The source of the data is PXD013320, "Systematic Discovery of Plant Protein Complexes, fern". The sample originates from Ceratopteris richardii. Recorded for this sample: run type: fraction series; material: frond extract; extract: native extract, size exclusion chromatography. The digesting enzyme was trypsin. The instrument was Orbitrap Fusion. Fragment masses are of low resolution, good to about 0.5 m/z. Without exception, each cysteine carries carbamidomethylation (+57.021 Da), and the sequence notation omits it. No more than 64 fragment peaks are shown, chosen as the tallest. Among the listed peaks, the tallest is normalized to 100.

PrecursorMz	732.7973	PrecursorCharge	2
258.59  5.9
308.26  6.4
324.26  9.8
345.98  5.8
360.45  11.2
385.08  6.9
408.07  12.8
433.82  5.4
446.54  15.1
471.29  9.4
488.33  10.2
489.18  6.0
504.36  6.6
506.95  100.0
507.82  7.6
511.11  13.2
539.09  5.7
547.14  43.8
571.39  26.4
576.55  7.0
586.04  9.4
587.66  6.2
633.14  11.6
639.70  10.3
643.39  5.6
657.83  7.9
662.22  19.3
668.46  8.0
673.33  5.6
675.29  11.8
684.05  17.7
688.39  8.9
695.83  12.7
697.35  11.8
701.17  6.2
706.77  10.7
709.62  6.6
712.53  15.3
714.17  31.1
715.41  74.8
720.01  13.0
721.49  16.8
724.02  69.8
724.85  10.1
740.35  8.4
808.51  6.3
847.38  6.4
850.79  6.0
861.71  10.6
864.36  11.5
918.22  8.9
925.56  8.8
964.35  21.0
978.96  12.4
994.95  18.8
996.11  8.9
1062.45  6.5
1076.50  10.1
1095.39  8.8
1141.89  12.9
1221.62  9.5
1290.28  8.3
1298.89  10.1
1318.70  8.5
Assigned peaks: 446.54 (y4); 547.14 (y5); 662.22 (y6); 847.38 (y8); 571.39 (y10++); 324.26 (b2); 471.29 (b3); 918.22 (b7); 1076.50 (b9); 1318.70 (b11); 714.17 (b5-H2O); 715.41 (b5-NH3); 724.02 (prec-H2O++)
Putative peptide: CYFM(+15.99)NADTGNQK (prob. 99%)
Mods: oxidation on M4
Calculated mass: 1463.5810 Da
Mass error: -0.6 ppm
Matched intensity: 36%
Cleavages seen: 8 of 11
Organism: Ceratopteris richardii
Observed mass: 1463.580 Da